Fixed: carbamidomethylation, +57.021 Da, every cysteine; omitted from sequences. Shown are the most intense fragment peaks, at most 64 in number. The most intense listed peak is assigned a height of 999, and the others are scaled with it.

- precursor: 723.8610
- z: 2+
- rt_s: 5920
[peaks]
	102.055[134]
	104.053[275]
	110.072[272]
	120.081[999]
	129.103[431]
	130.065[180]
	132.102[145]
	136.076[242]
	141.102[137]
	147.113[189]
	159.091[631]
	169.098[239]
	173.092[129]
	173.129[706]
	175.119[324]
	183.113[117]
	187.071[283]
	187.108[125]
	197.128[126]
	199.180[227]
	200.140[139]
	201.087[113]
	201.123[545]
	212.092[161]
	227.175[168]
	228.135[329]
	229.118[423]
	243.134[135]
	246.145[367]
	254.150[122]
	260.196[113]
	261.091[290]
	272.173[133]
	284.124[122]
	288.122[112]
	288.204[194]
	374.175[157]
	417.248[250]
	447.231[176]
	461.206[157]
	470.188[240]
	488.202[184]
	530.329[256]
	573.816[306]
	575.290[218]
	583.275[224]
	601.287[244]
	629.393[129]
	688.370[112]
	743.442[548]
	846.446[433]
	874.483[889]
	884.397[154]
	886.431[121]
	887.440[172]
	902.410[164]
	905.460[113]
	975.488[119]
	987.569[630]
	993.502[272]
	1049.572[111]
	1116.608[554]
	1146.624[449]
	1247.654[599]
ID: EATADISDVWLNL - confident
Mods: none
Molecular formula: C64H99N15O23
Calculated mass: 1445.7038 Da
Mass error: +2.5 ppm
Share of listed intensity explained: 24%
Bond coverage: 6 of 12
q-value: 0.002
Protein match: RNA polymerase-associated protein CTR9 homolog (CTR9, Q6PD62)
Protein positions: 675-687
Neutral mass: 1445.707 Da
Cleavage: one end was not made by the enzyme
Residues whose order the peaks leave open: E1-A2, T3-D5, S7-V9, W10-L11
Explained peaks: y1 (132.102); y2 (246.145); y7 (846.446); b2 (201.087); b5 (488.202); b6 (601.287); b9 (902.410); y2-H2O (228.135); y2-NH3 (229.118); b3-H2O (284.124); b5-H2O (470.188); b6-H2O (583.275); b9-H2O (884.397); a1 (102.055); a2 (173.092); int(TAD) (288.122); immonium W (159.091)

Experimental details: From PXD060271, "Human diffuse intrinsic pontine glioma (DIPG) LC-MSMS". The sample was obtained from Homo sapiens. Experimental condition: material: cells; extract: anti-Flag immunoprecipitation. The sample was digested using trypsin. Instrument: Q Exactive HF; fragmentation: HCD.